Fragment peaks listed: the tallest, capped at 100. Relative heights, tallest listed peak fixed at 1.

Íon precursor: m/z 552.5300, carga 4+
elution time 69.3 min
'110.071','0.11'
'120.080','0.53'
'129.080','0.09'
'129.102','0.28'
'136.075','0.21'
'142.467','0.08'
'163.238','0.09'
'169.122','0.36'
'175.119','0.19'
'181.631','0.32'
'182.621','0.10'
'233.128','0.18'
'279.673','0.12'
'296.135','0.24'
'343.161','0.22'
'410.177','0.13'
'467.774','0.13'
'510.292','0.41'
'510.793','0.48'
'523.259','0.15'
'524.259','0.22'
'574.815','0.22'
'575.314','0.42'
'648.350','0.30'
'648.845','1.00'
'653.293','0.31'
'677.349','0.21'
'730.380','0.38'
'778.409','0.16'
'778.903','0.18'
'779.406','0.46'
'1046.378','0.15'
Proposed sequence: [+57.0215]-THNLEPYFESFINNLRR 40% / TH[+57.0215]NLEPYFESFINNLRR 30%
Too few site-determining ions to place the modification firmly.
Precursor neutral mass: 2206.091 Da
Peaks accounted for (top candidate): immonium H at 110.071, immonium F at 120.080, immonium Y at 136.075, y1 at 175.119, y4(2+) at 279.673, b2 at 296.135, b3 at 410.177, y8(2+) at 510.292, y8(2+)+i at 510.793, b4 at 523.259, y9(2+) at 574.815, y10(2+) at 648.350, y12(2+) at 778.409

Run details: Sample from Mus musculus. Experimental condition: material: keratinocytes; genotype: Cre-inducible TurboID-MAP3K1 transgenic. Digestion of the proteins employed trypsin. Mass spectrometer: Orbitrap Eclipse. Fragmentation method: HCD.